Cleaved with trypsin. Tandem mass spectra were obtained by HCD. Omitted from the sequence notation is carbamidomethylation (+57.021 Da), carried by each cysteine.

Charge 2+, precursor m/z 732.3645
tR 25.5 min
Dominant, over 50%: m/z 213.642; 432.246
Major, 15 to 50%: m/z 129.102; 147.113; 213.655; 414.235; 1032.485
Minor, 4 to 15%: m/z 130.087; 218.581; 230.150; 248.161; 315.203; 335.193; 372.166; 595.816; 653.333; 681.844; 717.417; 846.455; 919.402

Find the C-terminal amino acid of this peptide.
Lysine (K)

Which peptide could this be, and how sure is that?
TGN(deam)SEKETALPSTK, probability 0.98

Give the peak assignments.
432.246 → y4
129.102 → y1-H2O
1032.485 → b10
147.113 → y1
414.235 → y4-H2O
248.161 → y2
846.455 → y8
717.417 → y7
653.333 → y12^2+
335.193 → y3
130.087 → y1-NH3
595.816 → y11^2+
919.402 → b9
681.844 → y13^2+
230.150 → y2-H2O

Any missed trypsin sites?
After K6; 1 in total.

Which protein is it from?
Pre-mRNA 3'-end-processing factor FIP1 (FIP1L1, Q6UN15, Homo sapiens), residues 241 to 254.

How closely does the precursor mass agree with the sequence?
Expected m/z 732.3648; deviation -0.5 ppm.

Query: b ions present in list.
b9 and b10.